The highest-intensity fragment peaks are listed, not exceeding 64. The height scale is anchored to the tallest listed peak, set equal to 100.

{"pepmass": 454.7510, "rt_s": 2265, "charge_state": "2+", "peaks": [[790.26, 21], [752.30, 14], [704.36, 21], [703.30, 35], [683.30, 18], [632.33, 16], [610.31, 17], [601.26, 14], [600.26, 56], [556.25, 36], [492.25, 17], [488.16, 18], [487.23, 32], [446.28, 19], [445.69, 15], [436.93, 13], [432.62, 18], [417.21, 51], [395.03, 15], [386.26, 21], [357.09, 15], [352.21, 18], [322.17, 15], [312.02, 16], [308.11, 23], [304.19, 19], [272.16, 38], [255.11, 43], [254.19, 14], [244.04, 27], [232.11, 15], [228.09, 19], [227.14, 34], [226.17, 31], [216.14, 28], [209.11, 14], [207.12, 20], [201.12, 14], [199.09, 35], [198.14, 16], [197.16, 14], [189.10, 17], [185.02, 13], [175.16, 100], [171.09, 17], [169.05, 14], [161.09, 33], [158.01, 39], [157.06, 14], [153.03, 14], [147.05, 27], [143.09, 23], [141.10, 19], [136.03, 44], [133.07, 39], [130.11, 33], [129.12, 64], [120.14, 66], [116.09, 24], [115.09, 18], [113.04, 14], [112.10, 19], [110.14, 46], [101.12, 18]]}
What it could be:
- TSFRLER, weak
Neutral mass: 907.487 Da
Fragment ions:
175.16 → y1
304.19 → y2
417.21 → y3
189.10 → b2
492.25 → b4
157.06 → y1-18
171.09 → b2-18
161.09 → a2
308.11 → a3
445.69 → p-18^2
120.14 → imm F

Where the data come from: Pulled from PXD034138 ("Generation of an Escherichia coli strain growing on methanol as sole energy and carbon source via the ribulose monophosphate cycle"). The sample was prepared from Escherichia coli. The sample: material: cells. Digestion enzyme: trypsin. MS/MS acquired on Orbitrap Fusion Lumos. The fragment scans are low resolution (about ±0.5 m/z).